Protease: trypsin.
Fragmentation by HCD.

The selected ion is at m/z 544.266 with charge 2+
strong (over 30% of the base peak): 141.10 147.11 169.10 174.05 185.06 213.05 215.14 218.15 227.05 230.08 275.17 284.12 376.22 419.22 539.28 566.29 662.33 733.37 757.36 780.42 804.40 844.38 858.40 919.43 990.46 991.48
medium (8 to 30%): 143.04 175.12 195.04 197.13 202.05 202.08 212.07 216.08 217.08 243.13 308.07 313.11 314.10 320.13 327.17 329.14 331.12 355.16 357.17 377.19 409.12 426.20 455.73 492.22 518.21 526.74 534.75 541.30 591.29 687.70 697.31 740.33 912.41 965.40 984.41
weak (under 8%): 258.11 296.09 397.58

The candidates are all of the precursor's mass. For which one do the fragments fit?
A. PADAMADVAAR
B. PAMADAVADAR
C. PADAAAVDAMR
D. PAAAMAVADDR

Answer: C
Looking at matched b and y ions, we get 8 for A, 4 for B, 13 for C and 4 for D.

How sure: 0.99
What each peak is: a2 = 141.10 | b2 = 169.10 | y1 = 175.12 | internal ADA = 258.11 | b3 = 284.12 | a4 = 327.17 | internal ADAA = 329.14 | b4 = 355.16 | y3 = 377.19 | b5 = 426.20 | y4 = 492.22 | y5 = 591.29 | y6 = 662.33 | y7 = 733.37 | y8 = 804.40 | y9 = 919.43 | y10 = 990.46